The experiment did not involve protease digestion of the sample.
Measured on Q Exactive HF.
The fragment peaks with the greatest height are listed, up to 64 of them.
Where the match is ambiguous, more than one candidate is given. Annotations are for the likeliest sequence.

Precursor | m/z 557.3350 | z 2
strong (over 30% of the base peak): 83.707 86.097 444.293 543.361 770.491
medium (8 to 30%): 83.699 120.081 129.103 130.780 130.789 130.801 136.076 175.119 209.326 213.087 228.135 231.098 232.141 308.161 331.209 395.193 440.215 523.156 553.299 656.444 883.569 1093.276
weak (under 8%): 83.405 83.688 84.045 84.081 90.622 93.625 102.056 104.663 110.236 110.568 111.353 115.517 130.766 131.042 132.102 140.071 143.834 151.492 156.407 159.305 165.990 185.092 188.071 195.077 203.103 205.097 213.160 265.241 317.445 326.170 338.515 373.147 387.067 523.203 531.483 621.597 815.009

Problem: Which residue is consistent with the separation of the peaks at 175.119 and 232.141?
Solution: The gap is 57.022, which matches glycine (G), residue mass 57.021.

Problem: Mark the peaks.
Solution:
Imm-E-H2O: 84.05
Imm-L/I: 86.10
a_1: 102.06
y_1: 175.12
a_2: 203.10
b_2-H2O: 213.09
int IV: 213.16
int LN: 228.14
b_2: 231.10
y_2: 232.14
b_3-H2O: 326.17
y_3: 331.21
b_4-H2O: 440.22
y_4: 444.29
y_5: 543.36
b_5-H2O: 553.30
y_6: 656.44
y_7: 770.49
y_8: 883.57

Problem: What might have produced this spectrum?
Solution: ETLNIVLVGR (high)

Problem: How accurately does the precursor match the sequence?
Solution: Theoretical m/z = 557.3350, thus error = +0.1 ppm.

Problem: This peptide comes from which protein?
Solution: GTPase IMAP family member 8 (GIMAP8, Q8ND71), residues 437 to 446.